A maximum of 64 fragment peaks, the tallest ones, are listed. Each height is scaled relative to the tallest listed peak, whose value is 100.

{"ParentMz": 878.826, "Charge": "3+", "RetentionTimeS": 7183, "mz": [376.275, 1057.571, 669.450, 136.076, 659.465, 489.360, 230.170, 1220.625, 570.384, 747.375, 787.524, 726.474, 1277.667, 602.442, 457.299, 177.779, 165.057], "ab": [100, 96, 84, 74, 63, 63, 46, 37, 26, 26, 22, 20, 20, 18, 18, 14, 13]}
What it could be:
#1 [+229.1629]-LNLVGSEDYGDTLAAVQGLLK[+229.1629] (almost certain, 99%)
Elemental formula: C112[13C]8H198N26[15N]2O37
Calculated mass: 2633.4682 Da
Organism: Danio rerio
Explained peaks: 376.275 (y1+) | 1057.571 (b8+) | 669.450 (b4+) | 136.076 (imm Y) | 659.465 (y4+) | 489.360 (y2+) | 230.170 (whole tag) | 1220.625 (b9+) | 570.384 (b3+) | 787.524 (y5+) | 726.474 (b5+) | 1277.667 (b10+) | 602.442 (y3+) | 457.299 (b2+)

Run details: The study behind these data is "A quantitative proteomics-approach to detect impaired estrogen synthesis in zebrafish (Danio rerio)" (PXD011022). Sample origin: Danio rerio. Recorded for this sample: material: liver; time: 21 days exposure. Digested with trypsin. Measured on Q Exactive.